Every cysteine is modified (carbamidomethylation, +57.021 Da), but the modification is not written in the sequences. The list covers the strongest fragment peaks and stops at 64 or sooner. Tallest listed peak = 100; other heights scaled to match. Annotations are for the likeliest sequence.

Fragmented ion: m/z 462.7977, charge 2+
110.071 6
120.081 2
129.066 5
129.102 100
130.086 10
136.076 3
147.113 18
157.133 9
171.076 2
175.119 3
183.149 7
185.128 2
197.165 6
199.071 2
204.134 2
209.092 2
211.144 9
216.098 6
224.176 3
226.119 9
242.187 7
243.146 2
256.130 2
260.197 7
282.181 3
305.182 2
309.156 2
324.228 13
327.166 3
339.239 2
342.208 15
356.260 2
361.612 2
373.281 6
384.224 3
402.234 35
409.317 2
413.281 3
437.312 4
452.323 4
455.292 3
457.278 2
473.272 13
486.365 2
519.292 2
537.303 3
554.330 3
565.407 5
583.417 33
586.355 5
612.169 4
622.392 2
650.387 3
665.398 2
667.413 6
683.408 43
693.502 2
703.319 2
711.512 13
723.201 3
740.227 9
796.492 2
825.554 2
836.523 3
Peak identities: y1 +K at 147.113, y3 +GT at 305.182, y4 +P at 402.234, y5 +A at 473.272, y6 +L at 586.355, y7 +P at 683.408, y7^2 at 342.208, y8 +I at 796.492, b2 +KI at 242.187, b3 +P at 339.239, b4 +L at 452.323, y1-H2O at 129.102, y1-NH3 at 130.086, y4-H2O at 384.224, y7-H2O at 665.398, b2-H2O at 224.176, int APG at 226.119, int PGT at 256.130, int PLA at 282.181, int IPL at 324.228, int APGT at 327.166, int PLAPGT at 537.303
Assignment: KIPLAPGTK - near certain, 99%
PTMs: none
Mass error: +0.5 ppm
Matched intensity: 60%
Backbone bonds with an ion: 7 of 8
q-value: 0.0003

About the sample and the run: The digestion used trypsin. Fragmentation was carried out by HCD, with Orbitrap Exploris 480 as the instrument.